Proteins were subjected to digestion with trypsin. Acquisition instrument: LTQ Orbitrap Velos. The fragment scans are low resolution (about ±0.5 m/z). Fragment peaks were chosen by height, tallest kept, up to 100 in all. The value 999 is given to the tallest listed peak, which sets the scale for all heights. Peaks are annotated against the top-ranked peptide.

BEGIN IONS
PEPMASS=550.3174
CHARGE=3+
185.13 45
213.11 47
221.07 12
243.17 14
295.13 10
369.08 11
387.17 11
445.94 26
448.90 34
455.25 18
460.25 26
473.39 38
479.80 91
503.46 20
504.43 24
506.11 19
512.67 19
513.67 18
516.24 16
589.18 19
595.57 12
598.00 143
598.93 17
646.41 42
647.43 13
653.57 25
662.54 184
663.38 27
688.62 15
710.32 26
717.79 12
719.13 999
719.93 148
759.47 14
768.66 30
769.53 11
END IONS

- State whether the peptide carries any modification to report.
  No, none to report.

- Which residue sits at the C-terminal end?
  It is arginine (R).

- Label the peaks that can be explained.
  185.13  a2
213.11  b2
445.94  b8++
448.90  y8++
460.25  y4
479.80  y13+++
598.00  y11++
646.41  y6
647.43  y6 isotope
662.54  y12++
719.13  y13++
768.66  y14++

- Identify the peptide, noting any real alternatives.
  LVLEVAQHLGESVVR
Chance of being right: 99%
Not ruled out: none

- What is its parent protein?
  ATP synthase subunit beta (POPTR_008G126600, B9HJ80, Populus trichocarpa), residues 122 to 136 (shared; other genes: 4).

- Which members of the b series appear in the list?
  b2 and b8.

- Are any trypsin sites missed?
  Zero.

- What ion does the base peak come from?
  m/z 719.13: y13++, the last 13 residues (LEVAQHLGESVVR), charge 2+.